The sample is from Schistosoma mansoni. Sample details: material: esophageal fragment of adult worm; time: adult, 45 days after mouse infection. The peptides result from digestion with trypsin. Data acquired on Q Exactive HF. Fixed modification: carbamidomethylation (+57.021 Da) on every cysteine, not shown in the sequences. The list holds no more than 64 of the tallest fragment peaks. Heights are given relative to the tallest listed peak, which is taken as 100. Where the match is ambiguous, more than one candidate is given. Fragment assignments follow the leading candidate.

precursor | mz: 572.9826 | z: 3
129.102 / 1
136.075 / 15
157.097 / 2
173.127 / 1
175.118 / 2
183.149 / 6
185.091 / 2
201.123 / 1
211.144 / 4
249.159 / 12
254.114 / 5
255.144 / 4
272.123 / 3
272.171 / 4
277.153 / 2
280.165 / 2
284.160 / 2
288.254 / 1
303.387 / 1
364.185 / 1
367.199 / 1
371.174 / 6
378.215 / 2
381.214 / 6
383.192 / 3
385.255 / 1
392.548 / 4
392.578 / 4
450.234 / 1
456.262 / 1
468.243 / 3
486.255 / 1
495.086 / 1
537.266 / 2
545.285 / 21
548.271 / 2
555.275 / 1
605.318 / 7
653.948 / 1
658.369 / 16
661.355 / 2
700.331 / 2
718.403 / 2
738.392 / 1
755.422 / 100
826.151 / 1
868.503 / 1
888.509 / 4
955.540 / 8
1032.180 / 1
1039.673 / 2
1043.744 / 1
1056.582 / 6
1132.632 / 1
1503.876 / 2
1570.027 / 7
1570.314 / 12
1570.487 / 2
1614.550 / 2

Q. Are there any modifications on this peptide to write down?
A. No modifications to list.

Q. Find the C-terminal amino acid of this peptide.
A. Arginine (R)

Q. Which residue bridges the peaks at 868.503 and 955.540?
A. The residue matching the gap of 87.037 is serine (S), residue mass 87.032.

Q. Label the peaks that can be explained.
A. y6 755.422, y4 545.285, y5 658.369, immonium Y 136.075, a2 249.159, y8 955.540, int LP-28 183.149, y9 1056.582, int PLC 371.174, int SPS-18 254.114, y2 272.171, y2-17 255.144, int LP 211.144, int SPS 272.123, b2 277.153, b5 548.271, y6^2 378.215, y1 175.118, int SP 185.091, b6 661.355, int SP-28 157.097, int IS-28 173.127, y7 868.503, int IS 201.123, y6-17 738.392, y3 385.255, b3 364.185, int PSLTS 486.255

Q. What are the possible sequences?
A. YISPSLTSLPLCLPR, probability 0.99

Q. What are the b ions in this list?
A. b2, b3, b5 and b6.

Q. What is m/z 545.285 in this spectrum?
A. The peak at m/z 545.285 belongs to y4, i.e. the last 4 residues (CLPR), charge 1+.

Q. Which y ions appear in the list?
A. y1, y2, y3, y4, y5, y6, y7, y8 and y9.